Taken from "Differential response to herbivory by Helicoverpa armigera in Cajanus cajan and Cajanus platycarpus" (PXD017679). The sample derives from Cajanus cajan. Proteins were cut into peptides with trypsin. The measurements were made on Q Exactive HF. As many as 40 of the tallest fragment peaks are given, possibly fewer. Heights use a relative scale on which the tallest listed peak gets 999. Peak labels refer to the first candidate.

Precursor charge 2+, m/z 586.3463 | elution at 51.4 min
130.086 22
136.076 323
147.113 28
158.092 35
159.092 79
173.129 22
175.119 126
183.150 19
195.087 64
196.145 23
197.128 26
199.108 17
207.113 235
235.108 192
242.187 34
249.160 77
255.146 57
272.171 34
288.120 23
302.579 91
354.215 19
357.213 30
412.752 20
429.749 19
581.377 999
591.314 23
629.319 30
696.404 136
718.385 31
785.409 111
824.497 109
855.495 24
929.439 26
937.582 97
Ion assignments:
175.119 → y1
272.171 → y2
581.377 → y5
696.404 → y6
824.497 → y7
412.752 → y7++
937.582 → y8
235.108 → b2
591.314 → b5
158.092 → y1-NH3
255.146 → y2-NH3
354.215 → y3-NH3
207.113 → a2
197.128 → int(VP)
242.187 → int(IK)
357.213 → int(IKD)
136.076 → imm Y
Ranking:
* AYIKDPIVPR - very strong, 99%
PTMs: none
Molecular formula: C55H90N14O14
Theoretical neutral mass: 1170.6761 Da
Precursor mass error: +1.7 ppm
Taxon: Cajanus cajan